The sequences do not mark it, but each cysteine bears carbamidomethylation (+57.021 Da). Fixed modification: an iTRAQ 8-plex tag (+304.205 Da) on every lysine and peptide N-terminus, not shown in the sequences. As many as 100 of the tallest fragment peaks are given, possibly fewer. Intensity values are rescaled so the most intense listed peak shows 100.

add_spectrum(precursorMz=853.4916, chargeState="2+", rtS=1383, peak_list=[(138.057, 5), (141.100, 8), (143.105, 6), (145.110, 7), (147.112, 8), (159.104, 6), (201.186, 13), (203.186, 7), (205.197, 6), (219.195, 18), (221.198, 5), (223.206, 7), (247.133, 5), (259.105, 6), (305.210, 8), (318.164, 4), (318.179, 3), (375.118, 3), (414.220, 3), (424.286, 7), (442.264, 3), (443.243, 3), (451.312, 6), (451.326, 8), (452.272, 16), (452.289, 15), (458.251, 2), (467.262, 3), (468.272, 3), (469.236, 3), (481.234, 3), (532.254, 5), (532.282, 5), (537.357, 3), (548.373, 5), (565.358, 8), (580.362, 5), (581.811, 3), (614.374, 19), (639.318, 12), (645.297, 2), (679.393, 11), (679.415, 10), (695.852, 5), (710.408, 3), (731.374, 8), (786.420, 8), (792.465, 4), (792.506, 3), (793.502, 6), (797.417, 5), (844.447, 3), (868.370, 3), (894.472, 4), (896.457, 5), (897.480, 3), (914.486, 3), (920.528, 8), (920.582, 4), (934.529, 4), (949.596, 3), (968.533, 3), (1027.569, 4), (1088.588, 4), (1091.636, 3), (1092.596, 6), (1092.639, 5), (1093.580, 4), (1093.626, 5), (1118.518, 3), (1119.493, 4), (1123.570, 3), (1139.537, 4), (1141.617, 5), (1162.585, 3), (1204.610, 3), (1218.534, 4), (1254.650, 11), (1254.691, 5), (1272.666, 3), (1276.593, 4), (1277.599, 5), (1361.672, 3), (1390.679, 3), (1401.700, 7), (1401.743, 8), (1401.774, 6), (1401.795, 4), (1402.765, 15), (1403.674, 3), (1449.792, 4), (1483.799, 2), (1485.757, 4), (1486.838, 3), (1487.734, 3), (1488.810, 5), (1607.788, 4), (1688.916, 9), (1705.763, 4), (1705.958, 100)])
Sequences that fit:
- FINIQGDYK [0.99]
Molecular formula: C65[13C]14H124N18[15N]2O21; Precursor error: +1.5 ppm; Intensity explained: 33%; Bond coverage: 7 of 8; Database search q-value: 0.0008; Protein: Phytochrome (phyB, A0A109NWZ2); Residues: 769-777; Protein's organism: Arachis hypogaea; Observed mass: 1704.969 Da; Order taken from the database: G6-D7
Fragment assignments:
tag ion	305.21
a1	424.29
y1	451.31
b1	452.29
b2	565.36
y2	614.37
b3	679.42
y4	786.42
b4	792.51
y5-NH3	897.48
y5	914.49
y6	1027.57
b7	1092.60
y7	1141.62
y8	1254.69
p	1705.96

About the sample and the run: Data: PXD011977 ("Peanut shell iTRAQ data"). The material is from Arachis hypogaea. Experimental condition: run type: fraction series; material: shell; extract: high-pH reversed-phase peptide fraction; itraq channels: mixed treatment conditions. The proteins had been digested by trypsin. The instrument in this experiment was TripleTOF 5600.